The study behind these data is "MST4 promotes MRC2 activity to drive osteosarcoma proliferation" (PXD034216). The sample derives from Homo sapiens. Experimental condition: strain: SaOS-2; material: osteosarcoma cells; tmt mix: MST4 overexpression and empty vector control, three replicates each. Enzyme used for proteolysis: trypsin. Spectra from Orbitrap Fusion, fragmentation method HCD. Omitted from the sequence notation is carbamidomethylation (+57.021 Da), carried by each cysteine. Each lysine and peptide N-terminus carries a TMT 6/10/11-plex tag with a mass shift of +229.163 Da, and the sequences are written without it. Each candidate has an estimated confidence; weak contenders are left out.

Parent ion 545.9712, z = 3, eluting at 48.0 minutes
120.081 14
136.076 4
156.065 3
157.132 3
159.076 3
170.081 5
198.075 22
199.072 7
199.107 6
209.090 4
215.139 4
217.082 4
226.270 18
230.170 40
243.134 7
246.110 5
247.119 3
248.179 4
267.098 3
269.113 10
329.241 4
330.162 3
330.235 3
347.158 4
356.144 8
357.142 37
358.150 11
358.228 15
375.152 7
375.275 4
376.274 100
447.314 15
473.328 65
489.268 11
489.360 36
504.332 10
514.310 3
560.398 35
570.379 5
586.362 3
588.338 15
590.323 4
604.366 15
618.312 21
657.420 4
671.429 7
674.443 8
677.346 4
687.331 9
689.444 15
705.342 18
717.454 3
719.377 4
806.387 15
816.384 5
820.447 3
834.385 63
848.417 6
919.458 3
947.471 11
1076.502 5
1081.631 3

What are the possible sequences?
QMESELEALK
Match probability: 99%

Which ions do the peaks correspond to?
376.27 [y1], 834.39 [b5], 230.17 [tag ion], 489.36 [y2], 560.40 [y3], 618.31 [b3], 705.34 [b4], 689.44 [y4], 358.23 [b1], 806.39 [a5], 489.27 [b2], 947.47 [b6], 687.33 [b4-H2O], 243.13 [internal-EL], 199.07 [internal-ES-H2O], 671.43 [y4-H2O], 816.38 [b5-H2O], 1076.50 [b7], 215.14 [internal-EL-CO], 677.35 [a4], 590.32 [a3], 217.08 [internal-ES], 330.24 [a1]

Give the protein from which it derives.
Serine/threonine-protein kinase MRCK beta (CDC42BPB, Q9Y5S2), residues 656 to 665.

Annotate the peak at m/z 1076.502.
m/z 1076.502 is b7: the first 7 residues (QMESELE), charge 1+.

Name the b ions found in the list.
b1, b2, b3, b4, b5, b6 and b7.